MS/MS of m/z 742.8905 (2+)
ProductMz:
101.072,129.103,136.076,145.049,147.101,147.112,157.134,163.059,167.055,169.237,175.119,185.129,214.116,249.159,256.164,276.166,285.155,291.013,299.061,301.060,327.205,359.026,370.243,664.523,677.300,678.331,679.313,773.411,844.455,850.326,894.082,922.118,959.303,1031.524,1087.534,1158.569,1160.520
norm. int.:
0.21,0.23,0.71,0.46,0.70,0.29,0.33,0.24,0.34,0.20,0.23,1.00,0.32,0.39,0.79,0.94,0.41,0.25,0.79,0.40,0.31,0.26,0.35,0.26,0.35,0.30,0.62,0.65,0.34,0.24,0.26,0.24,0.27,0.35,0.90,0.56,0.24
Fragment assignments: 175.119 y1 +R; 276.166 y2 +T; 773.411 y7; 844.455 y8 +A; 1087.534 y11 +GGE; 1158.569 y12 +A; 185.129 b2 +LA; 256.164 b3 +A; 327.205 b4 +A; 157.134 a2; 214.116 int(AAA); 285.155 int(AAAA)
Peptide call: LAAAAGGEAPTALN(deam)TR
Chance of being right: 0.98
Elemental formula: C62H105N19O23 | Error: +2.3 ppm | Matched intensity: 43% | Bonds covered: 8 of 15 | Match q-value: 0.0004 | Source protein: Flagellar associated protein (CHLRE_14g614850v5, A0A2K3CXH6) | Species: Chlamydomonas reinhardtii | Precursor neutral mass: 1483.766 Da

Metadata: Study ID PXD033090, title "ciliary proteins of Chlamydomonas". The sample was obtained from Chlamydomonas reinhardtii. Peptides were produced with trypsin as the protease. The spectra come from Q Exactive HF, and fragmentation was by HCD.